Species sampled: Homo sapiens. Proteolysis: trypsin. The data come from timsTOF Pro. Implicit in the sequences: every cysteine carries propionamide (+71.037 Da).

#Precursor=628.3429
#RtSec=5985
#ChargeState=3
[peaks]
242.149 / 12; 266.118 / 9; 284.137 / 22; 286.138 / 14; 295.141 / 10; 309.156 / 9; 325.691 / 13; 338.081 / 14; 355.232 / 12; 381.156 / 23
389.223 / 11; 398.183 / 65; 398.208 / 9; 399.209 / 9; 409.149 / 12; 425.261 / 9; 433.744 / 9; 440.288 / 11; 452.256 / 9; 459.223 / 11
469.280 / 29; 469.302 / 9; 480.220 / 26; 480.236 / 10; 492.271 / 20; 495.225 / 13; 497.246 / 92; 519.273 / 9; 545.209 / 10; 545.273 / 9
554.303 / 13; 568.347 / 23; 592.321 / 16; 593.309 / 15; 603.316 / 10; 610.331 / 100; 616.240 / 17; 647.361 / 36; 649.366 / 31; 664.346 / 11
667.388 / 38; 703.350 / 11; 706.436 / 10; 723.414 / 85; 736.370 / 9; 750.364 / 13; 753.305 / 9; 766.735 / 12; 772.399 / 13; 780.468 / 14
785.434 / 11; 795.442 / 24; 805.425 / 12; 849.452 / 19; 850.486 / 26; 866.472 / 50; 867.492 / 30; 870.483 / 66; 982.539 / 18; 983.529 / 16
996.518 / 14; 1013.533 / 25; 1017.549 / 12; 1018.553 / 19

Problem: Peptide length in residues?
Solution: Residue count: 16.

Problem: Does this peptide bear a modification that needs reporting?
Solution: No reportable modification.

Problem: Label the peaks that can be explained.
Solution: [(242.149, "b2"), (284.137, "y2"), (355.232, "b3"), (381.156, "y3-NH3"), (398.183, "y3"), (440.288, "LLVN internal"), (452.256, "b4-NH3"), (469.280, "b4"), (480.220, "y4-NH3"), (497.246, "y4"), (545.273, "PTQAF internal"), (593.309, "y5-NH3"), (610.331, "y5"), (649.366, "b6-H2O"), (667.388, "b6"), (723.414, "y6"), (795.442, "b7"), (849.452, "b8-NH3"), (866.472, "b8"), (870.483, "y7"), (996.518, "b9-NH3"), (1013.533, "b9"), (1017.549, "y8")]

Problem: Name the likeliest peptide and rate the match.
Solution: LQLNPTQAFFLLVNQH - confident

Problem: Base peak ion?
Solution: m/z 610.331 is identified as y5, representing the last 5 residues (LVNQH), charge 1+.

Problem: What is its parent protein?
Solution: Microtubule-associated protein 1 light chain 3 alpha (MAP1LC3A, Q9H492), residues 71 to 86.